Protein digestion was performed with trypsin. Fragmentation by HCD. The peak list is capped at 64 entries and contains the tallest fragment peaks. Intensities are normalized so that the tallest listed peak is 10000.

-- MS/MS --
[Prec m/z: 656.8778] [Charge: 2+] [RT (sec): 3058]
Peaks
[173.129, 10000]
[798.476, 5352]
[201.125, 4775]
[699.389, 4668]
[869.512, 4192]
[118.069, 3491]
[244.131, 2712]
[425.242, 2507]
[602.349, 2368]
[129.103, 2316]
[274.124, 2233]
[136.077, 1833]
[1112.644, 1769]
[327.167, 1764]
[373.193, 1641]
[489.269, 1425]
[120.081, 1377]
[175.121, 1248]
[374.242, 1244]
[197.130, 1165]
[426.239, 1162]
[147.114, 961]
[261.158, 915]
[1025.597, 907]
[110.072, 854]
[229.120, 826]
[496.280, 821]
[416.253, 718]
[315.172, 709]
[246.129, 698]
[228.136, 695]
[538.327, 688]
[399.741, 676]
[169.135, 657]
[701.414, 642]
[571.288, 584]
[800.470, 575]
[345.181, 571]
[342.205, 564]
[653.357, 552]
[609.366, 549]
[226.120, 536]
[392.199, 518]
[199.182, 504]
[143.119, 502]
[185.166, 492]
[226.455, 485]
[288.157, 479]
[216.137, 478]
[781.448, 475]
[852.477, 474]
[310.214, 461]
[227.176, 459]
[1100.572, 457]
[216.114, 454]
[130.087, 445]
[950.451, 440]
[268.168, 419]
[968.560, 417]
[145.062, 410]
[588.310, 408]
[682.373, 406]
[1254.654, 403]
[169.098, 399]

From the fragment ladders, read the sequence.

Precursor (2+) at m/z 656.8778: neutral mass 1311.741 Da.

The y-ion series, read from the C-terminus, with a start of 19.018 (water plus a proton):
y1 147.114: +128.096 = K
y2 261.158: +114.044 = N
y3 374.242: +113.084 = L/I
y4 489.269: +115.027 = D
y5 602.349: +113.080 = L/I
y7 798.476: +196.127 = maybe P + V; order not shown
y8 869.512: +71.036 = A
y 1025.597: +156.085 = maybe R, or G + V; order not shown
y 1112.644: +87.047 = S
The gap from the last y ion to the whole peptide (MH+) is 200.10, which corresponds to maybe L/I + S, or T + V; order not shown

Reading from the N-terminal end, the b series starts at a proton (1.007):
b2 201.125: +200.118 = maybe L/I + S, or T + V; order not shown
b3 288.157: +87.032 = S
b4 345.181: +57.024 = G

Across the two ladders, b 345.181 to the complement of y 869.512: 99.06 = V

Putting the steps together: <200.118>SGVA<196.127>LDLNK. This is not a full sequence. L = Leu or Ile.

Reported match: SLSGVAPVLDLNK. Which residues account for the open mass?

- SL: calculated 200.116, observed 200.118
- PV: calculated 196.121, observed 196.127
Peptide mass: 1311.740 Da (calculated).

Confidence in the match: 0.99
Assignments: 129.103 y1-H2O, 130.087 y1-NH3, 145.062 int SG, 147.114 y1, 169.098 int AP, 169.135 int PV-CO, 173.129 a2, 197.130 int PV, 201.125 b2, 228.136 int LN, 229.120 int LD, 244.131 y2-NH3, 261.158 y2, 268.168 int VAP, 288.157 b3, 310.214 int PVL, 327.167 b4-H2O, 342.205 int LDL, 345.181 b4, 374.242 y3, 399.741 y7^2, 425.242 int PVLD, 426.239 b5-H2O, 489.269 y4, 538.327 int PVLDL, 602.349 y5, 781.448 y7-NH3, 798.476 y7, 869.512 y8, 1025.597 y10, 1112.644 y11